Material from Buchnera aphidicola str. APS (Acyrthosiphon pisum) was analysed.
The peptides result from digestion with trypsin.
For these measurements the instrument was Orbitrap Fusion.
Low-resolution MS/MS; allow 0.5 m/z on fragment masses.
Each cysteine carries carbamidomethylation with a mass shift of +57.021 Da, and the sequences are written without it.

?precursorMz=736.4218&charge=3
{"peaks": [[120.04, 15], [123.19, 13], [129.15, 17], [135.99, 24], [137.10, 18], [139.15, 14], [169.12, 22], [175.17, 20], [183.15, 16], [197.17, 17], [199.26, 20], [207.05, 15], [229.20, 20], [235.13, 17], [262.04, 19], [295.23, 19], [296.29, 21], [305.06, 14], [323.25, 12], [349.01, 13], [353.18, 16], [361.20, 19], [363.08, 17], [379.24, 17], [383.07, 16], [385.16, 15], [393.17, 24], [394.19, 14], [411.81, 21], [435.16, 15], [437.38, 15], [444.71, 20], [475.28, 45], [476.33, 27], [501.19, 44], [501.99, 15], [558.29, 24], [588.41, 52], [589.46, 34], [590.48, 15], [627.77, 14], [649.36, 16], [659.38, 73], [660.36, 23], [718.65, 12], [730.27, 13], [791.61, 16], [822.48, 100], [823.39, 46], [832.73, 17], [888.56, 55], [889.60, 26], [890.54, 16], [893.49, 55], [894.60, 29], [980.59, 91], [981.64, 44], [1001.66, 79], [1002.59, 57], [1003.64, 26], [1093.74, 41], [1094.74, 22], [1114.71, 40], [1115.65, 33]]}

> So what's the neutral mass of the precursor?
Taking the proton mass 1.00728 off the m/z and then multiplying by 3 gives 2206.244 Da.

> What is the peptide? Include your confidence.
IPHQLIEGIILSAYALNVSR, firm, 99%

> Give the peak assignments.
{"175.17": "y1 +R", "361.20": "y3 +VS", "475.28": "y4 +N", "588.41": "y5 +L", "659.38": "y6 +A", "822.48": "y7 +Y", "411.81": "y7 2+", "893.49": "y8 +A", "980.59": "y9 +S", "1093.74": "y10 +L", "888.56": "b8", "1001.66": "b9 +I", "1114.71": "b10 +I", "183.15": "a2", "135.99": "imm. Y", "823.39": "y7 iso1", "889.60": "b8 iso1", "894.60": "y8 iso1", "981.64": "y9 iso1", "1002.59": "b9 iso1", "1094.74": "y10 iso1", "1115.65": "b10 iso1"}

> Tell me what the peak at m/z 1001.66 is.
The signal at m/z 1001.66 is annotated b9: the first 9 residues (IPHQLIEGI), charge 1+.

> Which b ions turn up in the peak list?
b8, b9 and b10.

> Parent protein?
NADH-quinone oxidoreductase subunit F (nuoF, P57256), residues 110 to 129.